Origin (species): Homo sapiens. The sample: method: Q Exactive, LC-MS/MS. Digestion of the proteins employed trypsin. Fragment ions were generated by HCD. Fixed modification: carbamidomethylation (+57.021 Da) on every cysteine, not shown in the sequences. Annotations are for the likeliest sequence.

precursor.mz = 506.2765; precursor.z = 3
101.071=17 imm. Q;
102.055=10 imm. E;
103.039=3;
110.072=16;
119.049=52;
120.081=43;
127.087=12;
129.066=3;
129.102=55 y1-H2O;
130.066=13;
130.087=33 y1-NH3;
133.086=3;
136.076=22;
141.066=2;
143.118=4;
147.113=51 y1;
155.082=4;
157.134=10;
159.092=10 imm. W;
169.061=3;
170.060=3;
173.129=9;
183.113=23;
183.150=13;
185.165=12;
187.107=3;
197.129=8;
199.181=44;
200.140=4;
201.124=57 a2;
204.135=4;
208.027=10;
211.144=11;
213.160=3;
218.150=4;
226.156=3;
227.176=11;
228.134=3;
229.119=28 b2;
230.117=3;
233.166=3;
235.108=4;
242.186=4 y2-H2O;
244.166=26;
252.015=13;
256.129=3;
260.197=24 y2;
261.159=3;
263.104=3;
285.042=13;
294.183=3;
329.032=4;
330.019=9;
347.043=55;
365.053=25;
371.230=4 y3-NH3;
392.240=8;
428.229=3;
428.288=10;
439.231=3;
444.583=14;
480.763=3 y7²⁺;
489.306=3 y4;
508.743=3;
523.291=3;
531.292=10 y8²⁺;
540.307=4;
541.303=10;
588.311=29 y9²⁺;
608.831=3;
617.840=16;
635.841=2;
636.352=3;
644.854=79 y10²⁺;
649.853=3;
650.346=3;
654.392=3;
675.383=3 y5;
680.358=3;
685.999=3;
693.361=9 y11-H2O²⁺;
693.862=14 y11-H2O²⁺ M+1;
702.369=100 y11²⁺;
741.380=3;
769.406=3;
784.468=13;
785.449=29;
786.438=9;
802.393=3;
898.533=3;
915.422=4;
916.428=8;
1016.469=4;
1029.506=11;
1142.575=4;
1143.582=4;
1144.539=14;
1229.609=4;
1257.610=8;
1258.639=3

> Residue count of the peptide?
Number of residues: 12.

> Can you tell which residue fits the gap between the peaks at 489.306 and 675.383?
Observed difference: 186.077. Matching residue: tryptophan (W). Residue mass: 186.079.

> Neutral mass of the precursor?
It is 1515.808 Da, since (m/z − 1.00728) × 3 gives that value.

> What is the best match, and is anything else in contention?
LDLNTREWTQLK (prob. 99%)

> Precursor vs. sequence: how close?
The expected m/z is 506.2755, making the error +2.1 ppm.

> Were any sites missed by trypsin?
missed=1; after R6.

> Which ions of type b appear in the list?
b2.